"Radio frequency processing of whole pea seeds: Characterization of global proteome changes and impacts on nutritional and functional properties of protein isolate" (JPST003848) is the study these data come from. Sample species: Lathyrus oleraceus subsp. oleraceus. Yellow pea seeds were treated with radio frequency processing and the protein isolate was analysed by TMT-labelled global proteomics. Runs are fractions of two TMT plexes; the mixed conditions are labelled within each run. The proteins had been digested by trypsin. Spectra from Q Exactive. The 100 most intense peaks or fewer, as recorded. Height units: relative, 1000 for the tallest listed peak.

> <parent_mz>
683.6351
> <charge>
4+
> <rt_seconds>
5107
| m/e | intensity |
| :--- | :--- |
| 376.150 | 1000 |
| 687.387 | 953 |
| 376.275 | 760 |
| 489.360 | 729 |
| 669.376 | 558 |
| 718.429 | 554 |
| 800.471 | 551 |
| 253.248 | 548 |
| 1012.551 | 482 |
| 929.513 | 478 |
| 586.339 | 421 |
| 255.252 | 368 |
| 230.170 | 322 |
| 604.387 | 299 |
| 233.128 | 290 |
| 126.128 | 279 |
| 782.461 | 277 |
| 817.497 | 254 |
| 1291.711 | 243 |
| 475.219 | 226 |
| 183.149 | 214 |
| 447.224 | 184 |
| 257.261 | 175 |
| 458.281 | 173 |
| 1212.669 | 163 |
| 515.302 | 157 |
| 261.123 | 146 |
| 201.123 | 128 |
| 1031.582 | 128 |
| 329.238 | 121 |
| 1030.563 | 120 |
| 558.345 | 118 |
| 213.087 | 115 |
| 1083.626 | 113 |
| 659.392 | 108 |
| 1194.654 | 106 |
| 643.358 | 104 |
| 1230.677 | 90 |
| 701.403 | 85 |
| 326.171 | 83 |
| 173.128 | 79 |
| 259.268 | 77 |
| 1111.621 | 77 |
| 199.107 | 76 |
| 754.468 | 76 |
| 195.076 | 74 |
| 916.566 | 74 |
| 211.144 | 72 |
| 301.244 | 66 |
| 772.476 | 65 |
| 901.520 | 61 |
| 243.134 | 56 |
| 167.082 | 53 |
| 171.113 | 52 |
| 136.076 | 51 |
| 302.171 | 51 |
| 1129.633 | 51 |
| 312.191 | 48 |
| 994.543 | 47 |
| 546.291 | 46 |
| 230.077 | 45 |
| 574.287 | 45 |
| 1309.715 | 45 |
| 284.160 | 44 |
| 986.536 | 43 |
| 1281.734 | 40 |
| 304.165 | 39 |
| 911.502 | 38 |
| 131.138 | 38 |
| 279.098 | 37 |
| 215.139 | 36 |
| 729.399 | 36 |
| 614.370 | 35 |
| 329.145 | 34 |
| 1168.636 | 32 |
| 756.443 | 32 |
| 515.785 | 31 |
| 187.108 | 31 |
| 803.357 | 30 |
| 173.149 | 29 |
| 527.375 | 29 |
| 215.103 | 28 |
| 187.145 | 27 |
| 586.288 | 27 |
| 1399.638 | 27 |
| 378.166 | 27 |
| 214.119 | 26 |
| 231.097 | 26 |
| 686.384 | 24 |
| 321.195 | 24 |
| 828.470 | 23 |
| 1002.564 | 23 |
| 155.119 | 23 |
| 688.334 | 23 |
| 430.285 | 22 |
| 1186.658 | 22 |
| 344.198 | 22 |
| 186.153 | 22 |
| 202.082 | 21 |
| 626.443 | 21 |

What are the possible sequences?
(tmt)-VEGATLETVTPIPYDVVNDLK(tmt) [very strong, 99%]

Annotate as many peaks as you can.
126.128 tag reporter | 131.138 tag reporter | 136.076 imm(Y) | 171.113 TP-CO internal | 173.128 TV-CO internal | 183.149 PI-CO internal | 187.108 DV-CO internal | 187.145 TL-CO internal | 199.107 TP internal | 201.123 TV internal | 202.082 ND-CO internal | 211.144 PI internal | 213.087 ET-H2O internal | 214.119 VN internal | 215.103 DV internal | 215.139 TL internal | 230.077 ND internal | 230.170 tag ion | 231.097 ET internal | 233.128 PY-CO internal | 243.134 LE internal | 261.123 PY internal | 279.098 YD internal | 284.160 TVT-H2O internal | 301.244 a(1) | 302.171 TVT internal | 312.191 TPI internal | 329.145 VND internal | 329.238 b(1) | 376.150 PYD internal | 376.275 y(1) | 378.166 YDV internal | 430.285 a(2) | 458.281 b(2) | 475.219 PYDV internal | 489.360 y(2) | 515.302 b(3) | 558.345 a(4) | 574.287 PYDVV internal | 586.288 PIPYD internal | 586.339 b(4) | 604.387 y(3) | 659.392 a(5) | 669.376 b(5)-H2O | 687.387 b(5) | 688.334 PYDVVN internal | 701.403 y(4)-NH3 | 718.429 y(4) | 772.476 a(6) | 782.461 b(6)-H2O | 800.471 b(6) | 817.497 y(5) | 901.520 a(7) | 911.502 b(7)-H2O | 916.566 y(6) | 929.513 b(7) | 1002.564 a(8) | 1012.551 b(8)-H2O | 1030.563 b(8) | 1111.621 b(9)-H2O | 1129.633 b(9) | 1194.654 y(8) | 1212.669 b(10)-H2O | 1230.677 b(10) | 1291.711 y(9) | 1309.715 b(11)-H2O

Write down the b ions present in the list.
b1, b2, b3, b4, b5, b6, b7, b8, b9 and b10.

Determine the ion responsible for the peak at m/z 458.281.
Peak at m/z 458.281, assigned b(2): the first 2 residues (VE), charge 1+.

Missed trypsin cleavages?
There are none.

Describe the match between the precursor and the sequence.
By calculation the m/z is 683.6347, which means an error of +0.6 ppm.